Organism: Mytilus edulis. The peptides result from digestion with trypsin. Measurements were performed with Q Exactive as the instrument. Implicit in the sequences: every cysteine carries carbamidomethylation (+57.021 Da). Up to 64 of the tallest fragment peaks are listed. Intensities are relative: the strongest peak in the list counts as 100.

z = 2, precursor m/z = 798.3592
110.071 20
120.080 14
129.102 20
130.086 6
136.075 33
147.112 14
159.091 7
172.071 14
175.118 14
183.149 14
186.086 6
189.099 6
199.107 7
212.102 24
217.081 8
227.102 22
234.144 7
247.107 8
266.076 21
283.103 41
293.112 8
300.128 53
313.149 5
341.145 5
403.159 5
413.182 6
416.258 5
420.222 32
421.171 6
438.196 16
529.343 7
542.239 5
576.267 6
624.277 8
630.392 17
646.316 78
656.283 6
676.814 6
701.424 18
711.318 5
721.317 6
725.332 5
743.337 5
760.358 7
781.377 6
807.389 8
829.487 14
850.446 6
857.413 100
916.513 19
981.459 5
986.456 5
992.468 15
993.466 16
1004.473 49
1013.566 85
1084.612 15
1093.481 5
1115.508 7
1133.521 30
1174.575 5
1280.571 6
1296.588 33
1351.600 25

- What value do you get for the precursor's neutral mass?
  The calculation (m/z − 1.00728) × 2 returns 1594.704 Da.

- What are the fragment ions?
  imm F (120.080) | y1-H2O (129.102) | y1-NH3 (130.086) | imm Y (136.075) | y1 (147.112) | imm W (159.091) | b2 (172.071) | int GQ (186.086) | int PE-CO (199.107) | int PN (212.102) | int PE (227.102) | y2 (234.144) | b3-NH3 (283.103) | int YE (293.112) | b3 (300.128) | int NPE (341.145) | int EWS (403.159) | int PEW (413.182) | y3 (420.222) | int QYE (421.171) | int PNPE (438.196) | int PNPEW (624.277) | y5 (646.316) | y6-NH3 (743.337) | y6 (760.358) | y7 (857.413) | y8 (1004.473) | y9-H2O (1115.508) | y9 (1133.521) | y10 (1296.588)

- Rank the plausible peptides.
    NGQYEFPNPEWSK (prob. 0.99)
Looks chimeric with: AKDHLGIDGEDEAPISEDNVAPSQATIIQR (4+), giving y1 (175.118) | y3 (416.258) | y4 (529.343) | y5 (630.392) | y6 (701.424) | y7 (829.487) | y8 (916.513) | y9 (1013.566) | y10 (1084.612) | b12 (1280.571) | b13 (1351.600)